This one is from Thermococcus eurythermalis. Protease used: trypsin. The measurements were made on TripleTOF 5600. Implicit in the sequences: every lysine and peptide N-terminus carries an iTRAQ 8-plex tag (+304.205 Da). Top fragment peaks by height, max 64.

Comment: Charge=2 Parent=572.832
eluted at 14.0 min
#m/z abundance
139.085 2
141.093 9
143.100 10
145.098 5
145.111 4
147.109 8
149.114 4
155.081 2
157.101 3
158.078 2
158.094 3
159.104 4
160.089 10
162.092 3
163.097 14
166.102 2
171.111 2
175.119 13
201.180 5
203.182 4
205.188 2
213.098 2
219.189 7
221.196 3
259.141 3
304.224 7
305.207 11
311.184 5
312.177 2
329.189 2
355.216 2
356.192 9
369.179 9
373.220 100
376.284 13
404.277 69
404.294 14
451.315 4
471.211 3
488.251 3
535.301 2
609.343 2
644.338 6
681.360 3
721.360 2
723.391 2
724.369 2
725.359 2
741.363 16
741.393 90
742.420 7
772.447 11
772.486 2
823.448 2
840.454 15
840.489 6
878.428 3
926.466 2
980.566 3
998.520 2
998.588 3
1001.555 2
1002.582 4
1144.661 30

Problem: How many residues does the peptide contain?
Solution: 8 amino acid residues.

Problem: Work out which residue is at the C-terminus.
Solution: Residue: arginine (R).

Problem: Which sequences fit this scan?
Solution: VPGVDPTR (confidence 99%)

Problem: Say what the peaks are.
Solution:
internal PG 155.081
y1-NH3 158.094
y1 175.119
y2-NH3 259.141
y3-NH3 356.192
internal PGVD 369.179
y3 373.220
a1 376.284
b1 404.277
y4-NH3 471.211
y4 488.251
y6 644.338
y7-H2O 723.391
y7-NH3 724.369
y7 741.393
b5 772.447
precursor 1144.661

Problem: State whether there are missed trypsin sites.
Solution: Missed sites: 0.

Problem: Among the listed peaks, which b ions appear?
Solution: b1 and b5.

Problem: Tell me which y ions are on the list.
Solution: y1, y3, y4, y6 and y7.